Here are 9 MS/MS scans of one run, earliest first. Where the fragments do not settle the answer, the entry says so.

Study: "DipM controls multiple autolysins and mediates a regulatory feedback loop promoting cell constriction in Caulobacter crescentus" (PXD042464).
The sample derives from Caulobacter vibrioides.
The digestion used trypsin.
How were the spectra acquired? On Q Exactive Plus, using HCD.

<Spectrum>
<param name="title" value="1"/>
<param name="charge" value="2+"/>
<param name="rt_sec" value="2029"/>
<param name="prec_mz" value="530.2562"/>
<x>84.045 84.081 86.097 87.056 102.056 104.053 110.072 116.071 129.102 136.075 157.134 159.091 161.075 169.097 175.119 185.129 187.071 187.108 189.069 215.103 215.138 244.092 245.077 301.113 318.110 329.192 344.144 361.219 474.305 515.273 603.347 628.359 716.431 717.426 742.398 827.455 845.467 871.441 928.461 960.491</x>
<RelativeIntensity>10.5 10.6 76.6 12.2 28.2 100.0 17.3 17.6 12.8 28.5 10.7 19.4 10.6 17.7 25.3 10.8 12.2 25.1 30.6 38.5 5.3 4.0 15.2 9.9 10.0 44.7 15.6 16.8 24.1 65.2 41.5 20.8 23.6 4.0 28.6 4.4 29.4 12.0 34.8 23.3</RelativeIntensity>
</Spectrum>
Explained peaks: 84.045 -> imm(E-H2O) | 86.097 -> imm(L/I) | 87.056 -> imm(N) | 102.056 -> imm(E) | 104.053 -> imm(M) | 116.071 -> y1 | 159.091 -> imm(W) | 161.075 -> a2 | 187.071 -> GE internal | 189.069 -> b2 | 244.092 -> EN internal | 301.113 -> GEN internal | 318.110 -> b3 | 329.192 -> y3 | 515.273 -> y4 | 628.359 -> y5 | 742.398 -> y6 | 871.441 -> y7 | 928.461 -> y8
Best hit: MGENLWGRP 0.99

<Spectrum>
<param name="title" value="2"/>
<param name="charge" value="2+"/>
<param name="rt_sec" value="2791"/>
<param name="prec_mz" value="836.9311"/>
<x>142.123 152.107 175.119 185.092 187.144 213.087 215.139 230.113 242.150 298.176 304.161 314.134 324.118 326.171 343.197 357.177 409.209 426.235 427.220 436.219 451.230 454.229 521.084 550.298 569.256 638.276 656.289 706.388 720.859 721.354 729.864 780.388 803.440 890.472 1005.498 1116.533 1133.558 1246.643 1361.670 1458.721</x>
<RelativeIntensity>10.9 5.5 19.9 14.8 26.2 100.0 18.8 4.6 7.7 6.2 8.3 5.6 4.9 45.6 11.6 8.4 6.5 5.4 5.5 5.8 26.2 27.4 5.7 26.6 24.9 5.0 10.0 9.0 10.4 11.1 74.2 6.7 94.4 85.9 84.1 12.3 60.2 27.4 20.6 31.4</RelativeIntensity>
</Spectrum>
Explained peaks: 175.119 -> y1 | 185.092 -> SP internal | 187.144 -> a2 | 213.087 -> PD internal | 215.139 -> b2 | 242.150 -> LQ internal | 304.161 -> y2 | 314.134 -> TPD internal | 326.171 -> PDL internal | 357.177 -> DLQ internal | 409.209 -> b4-H2O | 427.220 -> b4 | 451.230 -> y3 | 454.229 -> PDLQ internal | 550.298 -> y4 | 569.256 -> PDLQD internal | 656.289 -> PDLQDS internal | 706.388 -> y6 | 720.859 -> y13-H2O^2+ | 721.354 -> y13-NH3^2+ | 729.864 -> y13^2+ | 780.388 -> y14^2+ | 803.440 -> y7 | 890.472 -> y8 | 1005.498 -> y9 | 1116.533 -> y10-NH3 | 1133.558 -> y10 | 1246.643 -> y11 | 1361.670 -> y12 | 1458.721 -> y13
Best hit: LTPDLQDSPGVVFER 0.99

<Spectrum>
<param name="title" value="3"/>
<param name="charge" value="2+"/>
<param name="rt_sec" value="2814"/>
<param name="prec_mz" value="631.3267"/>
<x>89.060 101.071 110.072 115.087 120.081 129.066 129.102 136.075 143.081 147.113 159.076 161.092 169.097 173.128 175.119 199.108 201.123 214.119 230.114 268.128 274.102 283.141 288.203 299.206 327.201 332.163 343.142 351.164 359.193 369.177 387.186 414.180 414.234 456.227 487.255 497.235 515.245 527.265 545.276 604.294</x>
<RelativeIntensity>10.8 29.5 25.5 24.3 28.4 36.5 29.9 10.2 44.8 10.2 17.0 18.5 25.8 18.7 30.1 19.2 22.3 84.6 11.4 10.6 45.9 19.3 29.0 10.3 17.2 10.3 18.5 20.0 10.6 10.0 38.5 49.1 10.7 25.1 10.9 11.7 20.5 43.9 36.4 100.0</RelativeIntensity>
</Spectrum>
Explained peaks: 115.087 -> a2 | 143.081 -> b2 | 161.092 -> y2 | 214.119 -> b3 | 230.114 -> TGA internal | 299.206 -> a4 | 327.201 -> b4 | 332.163 -> LSM internal | 387.186 -> PTST internal | 414.234 -> b5 | 515.245 -> PTSTGA internal | 527.265 -> b6-H2O | 545.276 -> b6 | 604.294 -> y7
Best hit: AAALSMIPTSTGAA 0.99

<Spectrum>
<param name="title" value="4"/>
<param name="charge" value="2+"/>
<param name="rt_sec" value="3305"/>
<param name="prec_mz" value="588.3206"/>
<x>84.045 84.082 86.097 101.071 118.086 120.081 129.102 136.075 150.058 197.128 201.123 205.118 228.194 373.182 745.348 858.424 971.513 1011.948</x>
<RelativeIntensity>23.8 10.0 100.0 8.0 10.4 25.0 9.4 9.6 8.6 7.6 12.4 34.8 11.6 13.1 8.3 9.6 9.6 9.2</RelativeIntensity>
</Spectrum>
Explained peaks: 84.045 -> imm(E-H2O) | 84.082 -> imm(K-NH3) | 86.097 -> imm(L/I) | 101.071 -> imm(Q) | 118.086 -> y1 | 120.081 -> imm(F) | 201.123 -> LS internal | 205.118 -> y2 | 373.182 -> b6^2+ | 745.348 -> b6 | 858.424 -> b7 | 971.513 -> b8
Best hit: KDEPFQILSV 0.75; alternatively something unlisted 0.25

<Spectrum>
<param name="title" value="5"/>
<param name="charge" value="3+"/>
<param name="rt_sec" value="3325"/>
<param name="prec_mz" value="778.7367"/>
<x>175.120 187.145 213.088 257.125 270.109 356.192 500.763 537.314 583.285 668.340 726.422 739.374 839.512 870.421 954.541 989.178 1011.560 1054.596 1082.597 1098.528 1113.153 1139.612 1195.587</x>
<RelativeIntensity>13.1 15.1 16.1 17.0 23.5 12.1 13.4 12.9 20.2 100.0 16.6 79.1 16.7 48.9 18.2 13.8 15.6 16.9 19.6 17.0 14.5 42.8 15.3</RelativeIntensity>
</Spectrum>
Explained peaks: 213.088 -> PD internal | 257.125 -> AGQ internal | 270.109 -> GPD internal | 356.192 -> AGQV internal | 668.340 -> y6 | 726.422 -> b7 | 739.374 -> y7 | 839.512 -> b8 | 870.421 -> y8 | 954.541 -> b9 | 1011.560 -> b10 | 1054.596 -> a11 | 1082.597 -> b11 | 1098.528 -> y10 | 1139.612 -> b12 | 1195.587 -> y11
Best hit: LRAGQVTLN[Deamidated]GAGPDLMAPFGGYK 0.90

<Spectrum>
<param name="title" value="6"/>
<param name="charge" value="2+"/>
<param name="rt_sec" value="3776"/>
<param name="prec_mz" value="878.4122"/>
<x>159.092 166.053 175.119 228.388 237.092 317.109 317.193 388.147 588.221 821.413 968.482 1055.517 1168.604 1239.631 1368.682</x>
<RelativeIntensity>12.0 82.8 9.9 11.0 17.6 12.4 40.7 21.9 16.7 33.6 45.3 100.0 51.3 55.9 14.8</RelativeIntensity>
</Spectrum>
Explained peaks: 175.119 -> y1 | 317.109 -> b3 | 317.193 -> y3 | 388.147 -> b4 | 588.221 -> b6 | 821.413 -> y7 | 968.482 -> y8 | 1055.517 -> y9 | 1168.604 -> y10 | 1239.631 -> y11 | 1368.682 -> y12
Best hit: DSNAEALSFFELDAAR 0.99

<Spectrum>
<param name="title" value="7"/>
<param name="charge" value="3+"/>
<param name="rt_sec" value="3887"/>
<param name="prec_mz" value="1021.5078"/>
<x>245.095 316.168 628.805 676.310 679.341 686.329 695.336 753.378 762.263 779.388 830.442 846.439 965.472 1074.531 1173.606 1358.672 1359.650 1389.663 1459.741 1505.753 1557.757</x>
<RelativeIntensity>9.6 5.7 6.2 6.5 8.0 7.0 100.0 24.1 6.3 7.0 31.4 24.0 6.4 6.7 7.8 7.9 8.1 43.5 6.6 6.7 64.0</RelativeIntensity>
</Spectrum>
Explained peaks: 316.168 -> FPA internal | 686.329 -> y12-H2O^2+ | 695.336 -> y12^2+ | 753.378 -> b14^2+ | 779.388 -> y14^2+ | 846.439 -> b8 | 965.472 -> y8 | 1074.531 -> b10 | 1173.606 -> b11 | 1358.672 -> b13 | 1389.663 -> y12 | 1505.753 -> b14 | 1557.757 -> y14
Best hit: KGM[Oxidation]DTLALPMVANFPAPPTEEASTAIW[Dioxidation]R 0.25; alternatively KGMDTLALPM[Oxidation]VANFPAPPTEEASTAIW[Dioxidation]R 0.15; alternatively something unlisted 0.60

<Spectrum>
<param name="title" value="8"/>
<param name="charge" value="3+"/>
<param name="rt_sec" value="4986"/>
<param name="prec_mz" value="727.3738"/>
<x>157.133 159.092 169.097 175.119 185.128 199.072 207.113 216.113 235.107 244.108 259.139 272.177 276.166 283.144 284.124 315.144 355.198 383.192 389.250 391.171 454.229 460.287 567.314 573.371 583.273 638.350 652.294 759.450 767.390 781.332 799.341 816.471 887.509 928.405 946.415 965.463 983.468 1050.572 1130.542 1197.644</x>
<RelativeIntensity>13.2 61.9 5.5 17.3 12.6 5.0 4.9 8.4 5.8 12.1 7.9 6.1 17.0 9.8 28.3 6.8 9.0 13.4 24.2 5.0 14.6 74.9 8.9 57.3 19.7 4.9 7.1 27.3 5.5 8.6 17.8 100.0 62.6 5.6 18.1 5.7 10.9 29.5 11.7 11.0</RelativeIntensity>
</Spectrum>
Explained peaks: 157.133 -> a2 | 159.092 -> imm(W) | 169.097 -> AP internal | 175.119 -> y1 | 185.128 -> b2 | 207.113 -> YA-CO internal | 216.113 -> GW-CO internal | 235.107 -> YA internal | 244.108 -> GW internal | 259.139 -> y2-NH3 | 276.166 -> y2 | 284.124 -> PAD internal | 315.144 -> AGW internal | 383.192 -> PADV internal | 389.250 -> y3 | 454.229 -> PADVA internal | 460.287 -> y4 | 567.314 -> b6 | 573.371 -> y5 | 583.273 -> PADVAE internal | 638.350 -> b7 | 759.450 -> y6 | 767.390 -> b8 | 816.471 -> y7 | 887.509 -> y8 | 965.463 -> b10-H2O | 983.468 -> b10 | 1050.572 -> y9 | 1130.542 -> b11 | 1197.644 -> y10
Best hit: LAPADVAESEFYAGWIALTR 0.99

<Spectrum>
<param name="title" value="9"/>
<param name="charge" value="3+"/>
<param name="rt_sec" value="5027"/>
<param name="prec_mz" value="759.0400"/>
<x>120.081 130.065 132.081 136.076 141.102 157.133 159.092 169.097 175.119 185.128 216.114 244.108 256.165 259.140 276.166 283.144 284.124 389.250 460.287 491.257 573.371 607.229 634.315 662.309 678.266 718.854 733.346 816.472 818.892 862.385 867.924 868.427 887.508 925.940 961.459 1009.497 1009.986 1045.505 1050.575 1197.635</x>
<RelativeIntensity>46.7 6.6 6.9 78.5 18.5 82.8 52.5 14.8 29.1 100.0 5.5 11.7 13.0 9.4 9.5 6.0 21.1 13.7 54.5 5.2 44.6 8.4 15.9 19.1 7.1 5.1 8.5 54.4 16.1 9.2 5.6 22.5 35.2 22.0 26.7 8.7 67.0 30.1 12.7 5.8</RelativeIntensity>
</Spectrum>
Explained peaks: 120.081 -> imm(F) | 136.076 -> imm(Y) | 141.102 -> AP-CO internal | 157.133 -> a2 | 159.092 -> imm(W) | 169.097 -> AP internal | 175.119 -> y1 | 185.128 -> b2 | 216.114 -> GW-CO internal | 244.108 -> GW internal | 256.165 -> b3 | 259.140 -> y2-NH3 | 276.166 -> y2 | 389.250 -> y3 | 460.287 -> y4 | 573.371 -> y5 | 607.229 -> PAD[Cation:Al]VAE internal | 634.315 -> a7 | 662.309 -> b7 | 733.346 -> b8 | 816.472 -> y7 | 862.385 -> b9 | 887.508 -> y8 | 1050.575 -> y9 | 1197.635 -> y10
Best hit: ALAPADVAESEFYAGWIALTR with an aluminium ion in place of three protons (+23.958 Da) (unlocalised) 0.90